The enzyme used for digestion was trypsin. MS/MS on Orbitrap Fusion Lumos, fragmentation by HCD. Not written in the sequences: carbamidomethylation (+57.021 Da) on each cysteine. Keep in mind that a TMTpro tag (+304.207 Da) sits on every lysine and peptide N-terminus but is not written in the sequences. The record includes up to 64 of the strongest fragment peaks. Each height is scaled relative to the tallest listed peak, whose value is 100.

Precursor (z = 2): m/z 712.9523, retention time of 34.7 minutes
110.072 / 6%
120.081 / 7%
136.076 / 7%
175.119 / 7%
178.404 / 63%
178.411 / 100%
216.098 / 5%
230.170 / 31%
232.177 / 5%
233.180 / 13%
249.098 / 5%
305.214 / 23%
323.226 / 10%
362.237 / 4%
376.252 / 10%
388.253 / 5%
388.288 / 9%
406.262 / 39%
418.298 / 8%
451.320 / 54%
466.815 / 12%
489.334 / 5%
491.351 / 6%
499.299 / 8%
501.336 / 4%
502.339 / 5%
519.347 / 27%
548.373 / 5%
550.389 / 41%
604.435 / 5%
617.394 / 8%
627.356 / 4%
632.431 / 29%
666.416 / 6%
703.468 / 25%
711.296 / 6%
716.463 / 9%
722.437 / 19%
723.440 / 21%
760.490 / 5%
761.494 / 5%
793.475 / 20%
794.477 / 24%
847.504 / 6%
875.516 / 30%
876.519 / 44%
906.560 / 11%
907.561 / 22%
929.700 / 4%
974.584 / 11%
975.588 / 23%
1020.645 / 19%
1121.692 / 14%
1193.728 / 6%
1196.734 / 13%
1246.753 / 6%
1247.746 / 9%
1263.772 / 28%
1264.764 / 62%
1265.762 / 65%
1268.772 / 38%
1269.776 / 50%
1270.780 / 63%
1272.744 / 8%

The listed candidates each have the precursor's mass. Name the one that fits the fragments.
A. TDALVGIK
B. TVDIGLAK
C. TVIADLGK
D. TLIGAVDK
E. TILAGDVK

Chosen: E (TILAGDVK).

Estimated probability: 0.99
Peak labels:
y1 451.320
y2 550.389
y4 722.437
y5 793.475
y6 906.560
b1 406.262
b2 519.347
b3 632.431
b4 703.468
b5 760.490
b6 875.516
b7 974.584
b2-H2O 501.336
a2 491.351
a3 604.435
whole tag 305.214